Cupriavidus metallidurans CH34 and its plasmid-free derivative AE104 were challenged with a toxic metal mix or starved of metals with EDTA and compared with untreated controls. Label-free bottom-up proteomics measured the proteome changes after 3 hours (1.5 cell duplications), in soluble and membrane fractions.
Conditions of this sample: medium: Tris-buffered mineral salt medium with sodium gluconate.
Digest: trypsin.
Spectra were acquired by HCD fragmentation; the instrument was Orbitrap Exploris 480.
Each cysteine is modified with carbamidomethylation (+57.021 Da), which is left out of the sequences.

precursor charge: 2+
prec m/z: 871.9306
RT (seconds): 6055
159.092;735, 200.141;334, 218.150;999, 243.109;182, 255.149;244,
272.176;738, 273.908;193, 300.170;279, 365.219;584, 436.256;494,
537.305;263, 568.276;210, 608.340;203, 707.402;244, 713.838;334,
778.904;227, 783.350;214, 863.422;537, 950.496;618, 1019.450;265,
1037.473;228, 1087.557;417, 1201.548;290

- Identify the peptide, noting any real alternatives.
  {"WLQNNHGADVATAFAK": "99%"}

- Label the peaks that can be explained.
  218.150 y2
272.176 a2
159.092 Imm-W
950.496 y10
365.219 y3
863.422 prec-NH3 2+
436.256 y4
1087.557 y11
200.141 y2-H2O
713.838 y14-NH3 2+
300.170 b2
537.305 y5
707.402 y7
778.904 y15 2+
608.340 y6
243.109 int. QN

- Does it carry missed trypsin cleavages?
  No missed sites.